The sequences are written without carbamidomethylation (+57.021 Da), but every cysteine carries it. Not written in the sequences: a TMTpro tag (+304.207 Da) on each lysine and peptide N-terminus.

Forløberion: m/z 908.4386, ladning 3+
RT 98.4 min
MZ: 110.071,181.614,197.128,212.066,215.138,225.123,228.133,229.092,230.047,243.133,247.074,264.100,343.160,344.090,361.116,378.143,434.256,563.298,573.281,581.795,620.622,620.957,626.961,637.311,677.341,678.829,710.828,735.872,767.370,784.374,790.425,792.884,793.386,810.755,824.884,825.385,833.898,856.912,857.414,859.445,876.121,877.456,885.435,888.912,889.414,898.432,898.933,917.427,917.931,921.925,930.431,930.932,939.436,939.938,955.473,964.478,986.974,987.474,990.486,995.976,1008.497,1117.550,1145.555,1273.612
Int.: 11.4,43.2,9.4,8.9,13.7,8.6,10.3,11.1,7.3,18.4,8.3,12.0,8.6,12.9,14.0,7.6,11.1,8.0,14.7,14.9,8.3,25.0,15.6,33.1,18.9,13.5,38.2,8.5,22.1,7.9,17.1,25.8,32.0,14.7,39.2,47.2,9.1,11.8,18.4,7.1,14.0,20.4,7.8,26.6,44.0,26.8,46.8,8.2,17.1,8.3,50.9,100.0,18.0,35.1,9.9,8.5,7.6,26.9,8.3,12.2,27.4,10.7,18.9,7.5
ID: EENLSMHQM[+15.9949]LDQTLLELNNM
Confidence: 99%
Modifications: oxidation on M9
Calculated mass: 2722.2937 Da
Backbone bonds with an ion: 16 of 19
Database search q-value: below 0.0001
Observed mass: 2722.294 Da
Order not fixed by the main ion series: L15-L17, N19-M20
Peak identities: H immonium 110.071; int TL-H2O 197.128; int TL 215.138; int LE-H2O 225.123; int NL 228.133; int NN 229.092; int LE 243.133; y2-NH3 247.074; y2 264.100; y3-NH3 361.116; y3 378.143; b1 434.256; b2 563.298; b7^2 573.281; b8^2 637.311; b3 677.341; b9^2 710.828; b10^2 767.370; b4 790.425; b11^2 824.884; b11^2+i 825.385; b5-H2O 859.445; b5 877.456; b12^2 888.912; b12^2+i 889.414; b13-H2O^2 930.431; b13-H2O^2+i 930.932; b13^2 939.436; b13^2+i 939.938; b14-H2O^2 986.974; b14-NH3^2 987.474; b6-H2O 990.486; b14^2 995.976; b6 1008.497; b7 1145.555; b8 1273.612

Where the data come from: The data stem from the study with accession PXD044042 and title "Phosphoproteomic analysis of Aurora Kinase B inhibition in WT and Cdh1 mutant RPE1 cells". The sample was taken from Homo sapiens. Sample conditions: strain: RPE1; material: cells; tmt mix: wild type and Cdh1 mutant, barasertib and untreated. Proteins were cut into peptides with trypsin. The mass spectrometer used was Orbitrap Eclipse, with HCD as the fragmentation method.